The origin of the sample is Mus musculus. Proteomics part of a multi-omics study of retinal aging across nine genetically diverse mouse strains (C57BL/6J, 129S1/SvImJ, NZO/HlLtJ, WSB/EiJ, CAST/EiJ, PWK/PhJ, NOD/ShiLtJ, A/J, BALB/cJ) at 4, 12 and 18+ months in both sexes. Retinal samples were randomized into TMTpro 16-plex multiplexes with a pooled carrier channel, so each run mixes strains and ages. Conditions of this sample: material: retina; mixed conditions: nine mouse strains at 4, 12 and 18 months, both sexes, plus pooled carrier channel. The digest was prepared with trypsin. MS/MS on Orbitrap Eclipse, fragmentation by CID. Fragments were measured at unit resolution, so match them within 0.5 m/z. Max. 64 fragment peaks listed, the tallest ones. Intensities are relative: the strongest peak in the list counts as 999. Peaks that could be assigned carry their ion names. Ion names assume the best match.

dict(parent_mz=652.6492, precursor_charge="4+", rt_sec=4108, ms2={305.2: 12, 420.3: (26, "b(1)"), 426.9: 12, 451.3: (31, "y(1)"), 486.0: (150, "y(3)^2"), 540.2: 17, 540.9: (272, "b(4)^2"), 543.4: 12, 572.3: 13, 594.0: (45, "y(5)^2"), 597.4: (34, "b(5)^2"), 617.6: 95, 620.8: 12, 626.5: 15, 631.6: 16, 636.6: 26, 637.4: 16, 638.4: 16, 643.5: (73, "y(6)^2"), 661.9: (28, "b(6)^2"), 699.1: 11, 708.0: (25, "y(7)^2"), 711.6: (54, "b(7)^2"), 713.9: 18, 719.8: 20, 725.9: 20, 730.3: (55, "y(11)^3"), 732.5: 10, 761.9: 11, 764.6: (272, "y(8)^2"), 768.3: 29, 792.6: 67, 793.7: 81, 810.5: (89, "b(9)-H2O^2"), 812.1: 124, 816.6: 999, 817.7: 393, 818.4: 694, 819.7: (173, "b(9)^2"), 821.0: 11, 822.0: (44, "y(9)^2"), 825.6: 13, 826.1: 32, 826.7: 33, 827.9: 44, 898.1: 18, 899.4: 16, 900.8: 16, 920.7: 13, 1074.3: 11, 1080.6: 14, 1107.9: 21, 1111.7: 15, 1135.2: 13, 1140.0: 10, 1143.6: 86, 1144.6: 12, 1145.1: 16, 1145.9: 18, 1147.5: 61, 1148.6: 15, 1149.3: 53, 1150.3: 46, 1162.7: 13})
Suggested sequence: (tmtpro)-DK(tmtpro)LDLEVTDSK(tmtpro)K(tmtpro) (99%)
Mods: a TMTpro tag on the N-terminus, a TMTpro tag on K2, a TMTpro tag on K11 and a TMTpro tag on K12; Chemical formula: C91[13C]28H203N19[15N]8O35; Calculated monoisotopic mass: 2606.5637 Da; Share of listed intensity explained: 29%; Bonds covered: 8 of 11; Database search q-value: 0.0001; Source protein: General vesicular transport factor p115 (Uso1, Q9Z1Z0); Taxon: Mus musculus; Observed mass: 2606.568 Da